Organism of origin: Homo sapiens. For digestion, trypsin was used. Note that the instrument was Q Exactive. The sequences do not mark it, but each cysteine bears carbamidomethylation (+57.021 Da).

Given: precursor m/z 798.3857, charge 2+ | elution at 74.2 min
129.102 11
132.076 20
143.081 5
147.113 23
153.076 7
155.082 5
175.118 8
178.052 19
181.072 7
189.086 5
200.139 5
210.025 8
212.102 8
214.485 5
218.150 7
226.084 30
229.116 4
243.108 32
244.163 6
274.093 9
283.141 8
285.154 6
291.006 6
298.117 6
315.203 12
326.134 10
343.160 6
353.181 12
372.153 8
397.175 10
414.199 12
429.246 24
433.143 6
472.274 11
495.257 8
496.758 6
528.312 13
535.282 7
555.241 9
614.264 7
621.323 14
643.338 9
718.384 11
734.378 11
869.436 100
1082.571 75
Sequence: NQNQELPEDVNPAK
Confidence: 0.99
Modified residues: none
Elemental formula: C66H106N20O26
Precursor mass error: -1.2 ppm
Explained intensity: 48%
Cleavages seen: 8 of 13
Protein: Advillin (AVIL, O75366)
Residues whose order the peaks leave open: N1-Q2, N3-L6, P7-E8
Peak labels: y8 (869.436) | b2 (243.108) | b2-NH3 (226.084) | y4 (429.246) | y1 (147.113) | y5 (528.312) | y3 (315.203) | y1-H2O (129.102) | int(PEDVN) (555.241) | y6 (643.338) | int(NQE) (372.153) | int(NP) (212.102) | int(NPA) (283.141) | y2 (218.150) | y2-H2O (200.139)